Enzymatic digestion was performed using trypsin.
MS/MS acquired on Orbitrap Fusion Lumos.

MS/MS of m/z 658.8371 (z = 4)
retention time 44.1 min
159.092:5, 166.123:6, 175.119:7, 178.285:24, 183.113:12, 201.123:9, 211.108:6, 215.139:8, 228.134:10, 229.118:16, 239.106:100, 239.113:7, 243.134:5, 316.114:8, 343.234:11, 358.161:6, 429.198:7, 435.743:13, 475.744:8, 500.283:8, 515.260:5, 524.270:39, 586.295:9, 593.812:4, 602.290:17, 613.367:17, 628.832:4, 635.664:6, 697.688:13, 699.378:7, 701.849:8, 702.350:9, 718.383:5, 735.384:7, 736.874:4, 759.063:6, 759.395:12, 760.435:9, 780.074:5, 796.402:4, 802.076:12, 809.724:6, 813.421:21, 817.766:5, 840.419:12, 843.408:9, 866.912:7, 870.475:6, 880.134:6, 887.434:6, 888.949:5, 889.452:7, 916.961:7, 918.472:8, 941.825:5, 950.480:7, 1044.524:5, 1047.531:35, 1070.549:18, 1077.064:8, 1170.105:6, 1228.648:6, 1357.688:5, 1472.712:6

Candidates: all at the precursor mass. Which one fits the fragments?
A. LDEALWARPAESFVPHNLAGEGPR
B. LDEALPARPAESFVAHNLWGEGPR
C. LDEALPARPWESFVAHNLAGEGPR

A = LDEALWARPAESFVPHNLAGEGPR. The counts of b and y ions that match are 18 for A, 10 for B and 15 for C.

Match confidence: very high, 99%
Peaks accounted for:
159.092	immonium W
175.119	y1+
201.123	a2+
211.108	b2-H2O+
229.118	b2+
316.114	internal DEA
358.161	b3+
429.198	b4+
475.744	y9++
515.260	y5+
524.270	y10++
586.295	y6+
635.664	y18+++
697.688	y19+++
699.378	y7+
735.384	y20+++
759.063	y21+++
759.395	y21+++ isotope
796.402	y8-NH3+
802.076	y22+++
813.421	y8+
840.419	y23+++
950.480	y9+
1047.531	y10+